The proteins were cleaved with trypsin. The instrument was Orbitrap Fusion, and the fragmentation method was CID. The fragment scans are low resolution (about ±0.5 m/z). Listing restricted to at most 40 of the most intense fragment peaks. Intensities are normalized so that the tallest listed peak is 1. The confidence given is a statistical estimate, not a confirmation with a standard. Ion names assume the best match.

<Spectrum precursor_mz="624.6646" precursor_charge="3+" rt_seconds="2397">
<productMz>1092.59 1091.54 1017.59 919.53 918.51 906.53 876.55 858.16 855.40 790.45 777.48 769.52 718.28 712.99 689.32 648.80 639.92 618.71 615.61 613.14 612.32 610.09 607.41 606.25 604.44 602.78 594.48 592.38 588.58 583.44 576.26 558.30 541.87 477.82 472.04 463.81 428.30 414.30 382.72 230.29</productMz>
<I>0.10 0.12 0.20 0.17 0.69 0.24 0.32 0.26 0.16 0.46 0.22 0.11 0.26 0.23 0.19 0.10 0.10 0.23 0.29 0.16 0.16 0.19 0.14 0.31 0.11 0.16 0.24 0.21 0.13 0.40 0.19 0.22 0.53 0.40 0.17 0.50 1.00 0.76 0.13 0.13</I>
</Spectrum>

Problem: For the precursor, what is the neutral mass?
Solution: Taking the proton mass 1.00728 off the m/z and then multiplying by 3 gives 1870.972 Da.

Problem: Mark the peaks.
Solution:
mz,ion
428.30,b5++
477.82,b6++
541.87,b7++
558.30,b3
576.26,y4
583.44,b8-H2O++
592.38,b8++
618.71,parent-H2O+++
639.92,b9-H2O++
648.80,b9++ or y10-H2O++
689.32,y5
712.99,b10++
718.28,b4
769.52,b11++
790.45,y6
855.40,b5
918.51,y7
919.53,y7 isotope
1017.59,y8

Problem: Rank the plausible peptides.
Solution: (tmt)-TGK(ac)C(cam)HVQTIQLC(cam)R [0.99]

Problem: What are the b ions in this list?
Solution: b3, b4, b5, b6, b7, b8, b10 and b11.

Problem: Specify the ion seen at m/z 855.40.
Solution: m/z 855.40 is due to b5, that is, the first 5 residues (TGKCH), charge 1+.